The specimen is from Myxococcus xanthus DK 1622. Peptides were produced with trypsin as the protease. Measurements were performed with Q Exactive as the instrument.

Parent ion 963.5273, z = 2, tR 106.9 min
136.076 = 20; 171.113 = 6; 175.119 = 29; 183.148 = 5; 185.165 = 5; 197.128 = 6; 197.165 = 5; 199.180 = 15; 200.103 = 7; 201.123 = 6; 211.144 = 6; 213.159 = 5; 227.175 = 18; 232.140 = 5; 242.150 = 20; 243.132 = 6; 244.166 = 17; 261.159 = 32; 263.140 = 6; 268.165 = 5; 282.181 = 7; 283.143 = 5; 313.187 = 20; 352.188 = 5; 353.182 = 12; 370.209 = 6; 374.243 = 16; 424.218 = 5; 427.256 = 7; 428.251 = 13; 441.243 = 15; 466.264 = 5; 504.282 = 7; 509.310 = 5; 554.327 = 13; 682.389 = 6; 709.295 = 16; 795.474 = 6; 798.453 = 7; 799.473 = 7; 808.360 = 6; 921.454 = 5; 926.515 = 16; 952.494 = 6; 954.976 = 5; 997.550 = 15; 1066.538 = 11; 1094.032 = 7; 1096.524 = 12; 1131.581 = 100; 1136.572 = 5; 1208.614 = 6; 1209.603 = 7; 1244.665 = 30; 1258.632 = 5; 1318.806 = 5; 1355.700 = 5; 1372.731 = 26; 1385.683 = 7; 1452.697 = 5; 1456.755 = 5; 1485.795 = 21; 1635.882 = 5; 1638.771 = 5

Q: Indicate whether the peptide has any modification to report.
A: No, nothing to report.

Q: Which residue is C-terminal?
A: Arginine (R)

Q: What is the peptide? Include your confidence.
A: {"AGIAQLQLPLLVMGGSSDR": 0.99}

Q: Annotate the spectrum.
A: 1131.58 (y11), 1244.67 (y12), 175.12 (y1), 1372.73 (y13), 1485.80 (y14), 242.15 (b3), 313.19 (b4), 227.18 (int(LL)), 709.30 (y7), 199.18 (int(LL-28)), 441.24 (b5), 554.33 (b6), 200.10 (int(AQ)), 211.14 (int(LP)), 682.39 (b7), 808.36 (y8), 171.11 (int(GI)), 370.21 (int(QLQ)), 795.47 (b8), 921.45 (y9), 183.15 (int(LP-28)), 424.22 (b5-17), 185.17 (int(LV-28)), 1355.70 (y13-17), 213.16 (int(LV))

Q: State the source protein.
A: Hydrolase, alpha/beta fold family (MXAN_1436, Q1DCD0), residues 281 to 299.

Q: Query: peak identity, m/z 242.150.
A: The identity of the m/z 242.150 peak is b3: the first 3 residues (AGI), charge 1+.

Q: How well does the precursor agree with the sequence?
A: -0.2 ppm, based on a calculated m/z of 963.5275.

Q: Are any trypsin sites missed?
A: It has none.